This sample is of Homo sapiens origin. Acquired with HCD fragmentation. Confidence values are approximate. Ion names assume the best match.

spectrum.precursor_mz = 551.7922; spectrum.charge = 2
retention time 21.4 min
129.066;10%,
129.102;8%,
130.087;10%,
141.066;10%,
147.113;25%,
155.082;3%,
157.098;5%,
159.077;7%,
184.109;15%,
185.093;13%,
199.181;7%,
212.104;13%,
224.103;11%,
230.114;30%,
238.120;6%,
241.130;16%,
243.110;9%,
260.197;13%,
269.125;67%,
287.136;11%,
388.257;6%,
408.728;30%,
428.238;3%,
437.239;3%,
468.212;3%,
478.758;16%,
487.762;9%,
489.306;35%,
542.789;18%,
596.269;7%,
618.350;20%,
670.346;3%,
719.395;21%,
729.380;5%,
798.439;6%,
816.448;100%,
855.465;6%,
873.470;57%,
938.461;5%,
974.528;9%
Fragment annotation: 147.113 y1+ +K | 260.197 y2+ +I | 388.257 y3+ +Q | 489.306 y4+ +T | 618.350 y5+ +E | 719.395 y6+ +T | 816.448 y7+ +P | 408.728 y7++ | 873.470 y8+ +G | 437.239 y8++ | 487.762 y9++ +T | 129.066 b2+ +GA | 230.114 b3+ +T | 287.136 b4+ +G | 129.102 y1-H2O+ | 130.087 y1-NH3+ | 798.439 y7-H2O+ | 855.465 y8-H2O+ | 428.238 y8-H2O++ | 478.758 y9-H2O++ | 212.104 b3-H2O+ | 269.125 b4-H2O+ | 596.269 b7-H2O+ | 938.461 b10-H2O+ | 542.789 prec-H2O++ | 141.066 int. TG-H2O | 155.082 int. GP | 159.077 int. TG | 670.346 int. PTETQI
Top candidate: GATGPTETQIK (99%)
Monoisotopic mass: 1101.5666 Da; Precursor mass error: +2.9 ppm; Bond coverage: 9 of 10; From protein: Protein Z-dependent protease inhibitor (SERPINA10, Q9UK55); Location: 115-125; Organism: Homo sapiens; Observed mass: 1101.570 Da